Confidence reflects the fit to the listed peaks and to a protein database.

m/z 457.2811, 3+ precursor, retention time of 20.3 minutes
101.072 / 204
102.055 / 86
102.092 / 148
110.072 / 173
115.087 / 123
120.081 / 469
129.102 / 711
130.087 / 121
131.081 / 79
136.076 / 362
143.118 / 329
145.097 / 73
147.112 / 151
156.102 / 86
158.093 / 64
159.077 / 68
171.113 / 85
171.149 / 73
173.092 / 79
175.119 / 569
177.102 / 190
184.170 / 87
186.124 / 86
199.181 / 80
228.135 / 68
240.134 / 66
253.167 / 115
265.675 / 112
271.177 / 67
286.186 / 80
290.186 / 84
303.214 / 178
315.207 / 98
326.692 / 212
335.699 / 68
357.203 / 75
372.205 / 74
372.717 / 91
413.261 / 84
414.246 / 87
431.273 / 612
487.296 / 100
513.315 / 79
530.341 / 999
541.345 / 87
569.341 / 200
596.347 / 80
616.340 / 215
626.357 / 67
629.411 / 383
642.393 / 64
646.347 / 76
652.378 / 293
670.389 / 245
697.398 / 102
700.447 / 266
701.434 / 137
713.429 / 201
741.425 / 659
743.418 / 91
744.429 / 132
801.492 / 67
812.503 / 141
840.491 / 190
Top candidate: IRE(cam)LTAVVQKR [toss-up] or (cam)-IRELTAVVQKR [long shot]
Positional isomers that this scan does not fully resolve.
Measured neutral mass: 1368.821 Da
Assigned peaks for the first candidate:
y4: 530.341
b6: 741.425
y3: 431.273
y1: 175.119
y5: 629.411
internal-AV-CO: 143.118
b5-H2O: 652.378
y6: 700.447
b5: 670.389
b5-H2O^2+: 326.692
imm. Q: 101.072
a6: 713.429
b4: 569.341
b7: 840.491
y2: 303.214
a7: 812.503
b2-NH3: 253.167
y4^2+: 265.675
y5^2+: 315.207
y3-NH3: 414.246
a4: 541.345
internal-AV: 171.113
y3-H2O: 413.261
y2-NH3: 286.186
internal-TA: 173.092
y4-NH3: 513.315
internal-TA-CO: 145.097
internal-VQ: 228.135
b5^2+: 335.699
y7: 801.492
a5: 642.393
y1-NH3: 158.093

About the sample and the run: Sample from Homo sapiens. Sample conditions: strain: HEK293T; material: cells; treatment: paclitaxel (mitotic arrest); time: mitosis; medium: DMEM with 10% fetal bovine serum; extract: anti-FLAG immunoprecipitation, in-gel digest. Protein digestion was performed with trypsin. Fragment spectra were generated by HCD and measured on Q Exactive HF.